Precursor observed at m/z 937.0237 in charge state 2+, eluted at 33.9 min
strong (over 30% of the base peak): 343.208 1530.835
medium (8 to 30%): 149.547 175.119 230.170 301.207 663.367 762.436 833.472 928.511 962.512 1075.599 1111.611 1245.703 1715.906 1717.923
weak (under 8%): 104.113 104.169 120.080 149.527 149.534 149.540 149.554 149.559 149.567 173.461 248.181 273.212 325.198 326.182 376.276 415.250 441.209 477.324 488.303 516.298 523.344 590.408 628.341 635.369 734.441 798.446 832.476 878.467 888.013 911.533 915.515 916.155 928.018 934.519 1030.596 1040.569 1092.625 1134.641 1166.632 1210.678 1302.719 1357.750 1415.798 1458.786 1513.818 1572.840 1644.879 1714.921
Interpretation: [+229.1629]-ANTFVAELK[+42.0106]GLDPAR (90%)
Mods: a TMT 6/10/11-plex tag on the N-terminus and acetylation on K9
Taxon: Homo sapiens
Observed mass: 1872.033 Da
Peak assignments: 120.080 [Imm-F], 175.119 [y1], 230.170 [tag ion], 273.212 [a1], 301.207 [b1], 325.198 [y3-H2O], 326.182 [y3-NH3], 343.208 [y3], 415.250 [b2], 441.209 [y4-NH3], 488.303 [a3], 516.298 [b3], 628.341 [y6], 635.369 [a4], 663.367 [b4], 734.441 [a5], 762.436 [b5], 798.446 [y7], 833.472 [b6], 911.533 [y8], 928.018 [prec-H2O^2+], 928.511 [prec-NH3^2+], 934.519 [a7], 962.512 [b7], 1040.569 [y9], 1075.599 [b8], 1111.611 [y10], 1210.678 [y11], 1245.703 [b9], 1302.719 [b10], 1357.750 [y12], 1415.798 [b11], 1458.786 [y13], 1513.818 [b12-NH3], 1530.835 [b12], 1572.840 [y14]

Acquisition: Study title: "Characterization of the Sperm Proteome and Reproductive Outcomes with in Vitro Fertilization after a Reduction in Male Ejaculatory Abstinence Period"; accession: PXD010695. The sample is from Homo sapiens. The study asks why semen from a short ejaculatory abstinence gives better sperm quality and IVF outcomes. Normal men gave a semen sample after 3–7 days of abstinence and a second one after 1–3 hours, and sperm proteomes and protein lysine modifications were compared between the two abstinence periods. Sample conditions: material: sperm from semen; clinical group: normal. The peptides result from digestion with trypsin. Spectra from Orbitrap Fusion, fragmentation method HCD.